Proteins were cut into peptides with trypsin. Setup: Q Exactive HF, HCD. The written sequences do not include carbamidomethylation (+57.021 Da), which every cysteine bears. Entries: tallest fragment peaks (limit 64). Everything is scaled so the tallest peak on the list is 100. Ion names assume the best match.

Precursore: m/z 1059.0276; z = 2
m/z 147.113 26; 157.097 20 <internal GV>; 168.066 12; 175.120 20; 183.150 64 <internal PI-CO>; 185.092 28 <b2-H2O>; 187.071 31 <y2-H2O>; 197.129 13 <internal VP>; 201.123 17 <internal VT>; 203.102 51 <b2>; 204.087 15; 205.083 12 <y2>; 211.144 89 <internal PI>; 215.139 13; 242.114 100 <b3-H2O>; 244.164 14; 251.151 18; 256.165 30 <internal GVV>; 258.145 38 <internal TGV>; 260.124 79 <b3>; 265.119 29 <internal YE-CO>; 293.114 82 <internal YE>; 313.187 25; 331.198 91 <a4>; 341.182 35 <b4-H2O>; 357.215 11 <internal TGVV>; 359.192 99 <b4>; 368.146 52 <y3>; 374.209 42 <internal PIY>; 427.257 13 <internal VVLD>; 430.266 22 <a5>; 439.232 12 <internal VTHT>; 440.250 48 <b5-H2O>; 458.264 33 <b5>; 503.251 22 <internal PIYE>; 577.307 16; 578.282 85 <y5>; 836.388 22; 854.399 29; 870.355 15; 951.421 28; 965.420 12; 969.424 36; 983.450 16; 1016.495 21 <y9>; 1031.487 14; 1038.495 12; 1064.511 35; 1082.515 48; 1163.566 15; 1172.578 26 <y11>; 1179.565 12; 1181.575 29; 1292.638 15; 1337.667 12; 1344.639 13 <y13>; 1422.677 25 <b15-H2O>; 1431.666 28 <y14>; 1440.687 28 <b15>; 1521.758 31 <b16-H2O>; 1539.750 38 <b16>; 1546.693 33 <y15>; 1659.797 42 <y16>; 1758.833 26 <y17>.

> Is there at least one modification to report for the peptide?
No, none.

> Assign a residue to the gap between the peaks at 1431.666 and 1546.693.
The step is 115.027; aspartate (D) has residue mass 115.027 and matches it.

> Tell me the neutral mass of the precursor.
Take the m/z, subtract 1.00728, multiply what remains by 2, and you get 2116.041 Da.

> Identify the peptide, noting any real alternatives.
TTGVVLDSGDGVTHTVPIYEG
Certainty: 99%
Could also be: none

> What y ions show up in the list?
y2, y3, y5, y9, y11, y13, y14, y15, y16 and y17.

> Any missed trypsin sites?
No, none.

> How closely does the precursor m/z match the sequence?
Taking 1059.0235 as the calculated m/z, the error equals +3.9 ppm.